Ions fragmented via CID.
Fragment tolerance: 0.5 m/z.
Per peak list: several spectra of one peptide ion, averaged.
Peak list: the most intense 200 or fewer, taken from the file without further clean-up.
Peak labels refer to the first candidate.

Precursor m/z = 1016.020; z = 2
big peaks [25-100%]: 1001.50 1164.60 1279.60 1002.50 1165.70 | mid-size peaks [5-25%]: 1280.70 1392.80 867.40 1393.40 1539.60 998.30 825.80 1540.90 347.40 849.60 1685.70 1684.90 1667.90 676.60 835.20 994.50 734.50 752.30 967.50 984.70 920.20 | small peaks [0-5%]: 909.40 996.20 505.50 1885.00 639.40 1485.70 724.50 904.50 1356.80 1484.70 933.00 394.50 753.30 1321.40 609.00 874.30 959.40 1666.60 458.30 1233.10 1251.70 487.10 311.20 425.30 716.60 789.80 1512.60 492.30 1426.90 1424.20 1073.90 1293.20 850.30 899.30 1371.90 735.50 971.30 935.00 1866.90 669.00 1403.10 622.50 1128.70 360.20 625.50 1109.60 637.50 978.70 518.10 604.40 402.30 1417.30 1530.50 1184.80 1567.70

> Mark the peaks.
347.40 → y3
492.30 → b4
639.40 → b5
676.60 → y6
724.50 → a6
734.50 → b6-H2O
752.30 → b6
753.30 → b6 13C
849.60 → b7-H2O
850.30 → b7-NH3
867.40 → b7
904.50 → y8
1001.50 → y9
1002.50 → y9 13C
1109.60 → b9-H2O
1164.60 → y10
1165.70 → y10 13C
1279.60 → y11
1280.70 → y11 13C
1392.80 → y12
1484.70 → b12
1539.60 → y13
1567.70 → b13-H2O
1684.90 → b14
1866.90 → b16-H2O
1885.00 → b16

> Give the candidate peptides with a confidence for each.
1. YTVQFLDYPDIETVSLK - 99%

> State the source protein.
Splicing factor spf30 (spf30, O94519), residues 111 to 127.

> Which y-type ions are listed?
y3, y6, y8, y9, y10, y11, y12 and y13.